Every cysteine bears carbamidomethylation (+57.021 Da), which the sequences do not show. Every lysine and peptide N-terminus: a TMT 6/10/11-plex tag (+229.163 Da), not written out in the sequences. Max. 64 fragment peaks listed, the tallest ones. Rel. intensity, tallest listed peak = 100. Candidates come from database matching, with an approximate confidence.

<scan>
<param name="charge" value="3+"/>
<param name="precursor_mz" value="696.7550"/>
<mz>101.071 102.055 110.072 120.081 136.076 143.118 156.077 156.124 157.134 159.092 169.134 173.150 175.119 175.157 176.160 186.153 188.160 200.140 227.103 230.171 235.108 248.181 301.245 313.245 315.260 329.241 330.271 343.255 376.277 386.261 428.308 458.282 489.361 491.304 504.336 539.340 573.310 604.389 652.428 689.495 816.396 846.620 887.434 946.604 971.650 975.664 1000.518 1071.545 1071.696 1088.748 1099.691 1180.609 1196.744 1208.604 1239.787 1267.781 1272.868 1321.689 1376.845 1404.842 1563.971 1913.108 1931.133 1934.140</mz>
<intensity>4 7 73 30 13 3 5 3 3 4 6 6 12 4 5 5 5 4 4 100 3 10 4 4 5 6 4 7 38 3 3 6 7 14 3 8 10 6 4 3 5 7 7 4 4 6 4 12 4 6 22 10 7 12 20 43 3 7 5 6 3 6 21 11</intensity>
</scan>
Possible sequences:
1. LDDNEALIEKLK (almost certain)
Mods: only the fixed ones
Calculated monoisotopic mass: 2087.2447 Da
Precursor error: -0.7 ppm
Explained intensity: 32%
Annotated peaks: immonium E = 102.06, whole tag = 230.17, a_1 = 315.26, b_1 = 343.26, y_1 = 376.28, b_2 = 458.28, y_2 = 489.36, b_3 = 573.31, b_5 = 816.40, y_3 = 846.62, b_6 = 887.43, y_4 = 975.66, b_7 = 1000.52, y_5 = 1088.75, y_7 = 1272.87

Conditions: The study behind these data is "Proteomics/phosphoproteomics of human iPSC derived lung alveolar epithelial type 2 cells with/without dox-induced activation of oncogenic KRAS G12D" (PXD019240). This sample is of Homo sapiens origin. Sample details: strain: iPSC line with NKX2-1 GFP and SFTPC tdTomato reporters; material: iPSC-derived alveolar epithelial type 2 cells; genotype: doxycycline-inducible KRAS G12D in AAVS1; extract: whole proteome; tmt mix: doxycycline vs vehicle. Digestion was done with trypsin. Acquired on Q Exactive HF-X. The software merged each recognised isotope cluster into one peak at charge 1.